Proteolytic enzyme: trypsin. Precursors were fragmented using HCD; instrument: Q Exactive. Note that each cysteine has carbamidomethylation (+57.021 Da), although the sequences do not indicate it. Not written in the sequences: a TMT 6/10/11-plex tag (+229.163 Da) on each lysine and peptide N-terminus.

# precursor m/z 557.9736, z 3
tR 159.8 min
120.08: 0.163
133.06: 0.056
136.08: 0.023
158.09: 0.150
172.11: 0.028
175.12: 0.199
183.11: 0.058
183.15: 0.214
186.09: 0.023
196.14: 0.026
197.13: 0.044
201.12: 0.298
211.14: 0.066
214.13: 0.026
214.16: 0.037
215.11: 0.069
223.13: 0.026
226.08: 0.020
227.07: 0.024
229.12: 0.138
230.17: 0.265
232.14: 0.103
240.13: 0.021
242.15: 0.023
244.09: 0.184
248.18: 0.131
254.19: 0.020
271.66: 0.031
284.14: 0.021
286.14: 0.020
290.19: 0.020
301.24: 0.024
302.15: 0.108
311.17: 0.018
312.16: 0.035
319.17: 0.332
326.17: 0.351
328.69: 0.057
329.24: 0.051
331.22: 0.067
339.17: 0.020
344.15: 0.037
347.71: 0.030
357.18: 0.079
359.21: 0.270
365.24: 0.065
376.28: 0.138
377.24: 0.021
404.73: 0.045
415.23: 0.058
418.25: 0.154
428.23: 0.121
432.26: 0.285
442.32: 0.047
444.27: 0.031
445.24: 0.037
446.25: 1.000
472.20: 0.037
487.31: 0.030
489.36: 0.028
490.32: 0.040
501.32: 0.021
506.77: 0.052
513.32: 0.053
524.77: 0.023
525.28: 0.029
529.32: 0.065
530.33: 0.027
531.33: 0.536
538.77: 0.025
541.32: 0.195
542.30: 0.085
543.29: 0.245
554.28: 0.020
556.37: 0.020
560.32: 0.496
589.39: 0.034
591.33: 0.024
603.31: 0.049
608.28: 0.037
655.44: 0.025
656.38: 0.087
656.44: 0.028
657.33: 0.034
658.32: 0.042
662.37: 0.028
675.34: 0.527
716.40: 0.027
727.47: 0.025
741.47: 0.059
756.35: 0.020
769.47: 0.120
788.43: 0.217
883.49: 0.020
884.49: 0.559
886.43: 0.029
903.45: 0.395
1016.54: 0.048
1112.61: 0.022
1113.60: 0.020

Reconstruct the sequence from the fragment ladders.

The neutral mass is 1670.899 Da for the 3+ precursor at m/z 557.9736.

y series, C-terminal residue first, counted from water plus a proton (19.018):
y1 175.12: +156.10 = R
y2 232.14: +57.02 = G
y3 319.17: +87.03 = S
y4 432.26: +113.09 = L/I
y5 560.32: +128.06 = Q
y6 675.34: +115.02 = D
y7 788.43: +113.09 = L/I
y8 903.45: +115.02 = D
y9 1016.54: +113.09 = L/I
y10 1113.60: +97.06 = P
The whole peptide (MH+) lies 558.31 above the last y ion, matching a gap, not read here

The b ions, taken from the N-terminus, build up from a proton (1.007):
b1 359.21: +358.20 = E with the terminal +229.16
b2 446.25: +87.04 = S
b4 656.38: +210.13 = a gap that fits L/I + P (order open)
b5 769.47: +113.09 = L/I
b6 884.49: +115.02 = D
b8 1112.61: +228.12 = a gap that fits D + L/I, or E + V (order open)

From b 446.25, y 1113.60 and the neutral mass: 113.06 = L/I

Sequence matched: ESLPIDIDQLSGR (theoretical mass 1670.904 Da). The masses do not tell L from I, so that choice is not read from the ladders.

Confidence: high, 99%
Assignments: 175.12 -> y1; 232.14 -> y2; 319.17 -> y3; 432.26 -> y4; 560.32 -> y5; 675.34 -> y6; 788.43 -> y7; 903.45 -> y8; 1016.54 -> y9; 1113.60 -> y10; 359.21 -> b1; 446.25 -> b2; 656.38 -> b4; 769.47 -> b5; 884.49 -> b6; 1112.61 -> b8; 158.09 -> y1-NH3; 214.13 -> y2-H2O; 215.11 -> y2-NH3; 302.15 -> y3-NH3; 415.23 -> y4-NH3; 542.30 -> y5-H2O; 543.29 -> y5-NH3; 271.66 -> y5-H2O++; 657.33 -> y6-H2O; 658.32 -> y6-NH3; 886.43 -> y8-NH3; 428.23 -> b2-H2O; 541.32 -> b3-H2O; 331.22 -> a1; 418.25 -> a2; 531.33 -> a3; 741.47 -> a5; 183.11 -> int SL-H2O; 183.15 -> int LP-CO; 201.12 -> int SL; 211.14 -> int LP; 214.16 -> int QL-CO; 229.12 -> int ID; 242.15 -> int QL; 244.09 -> int DQ; 326.17 -> int PID; 344.15 -> int DID; 357.18 -> int IDQ; 472.20 -> int DIDQ; 554.28 -> int PIDID; 230.17 -> tag ion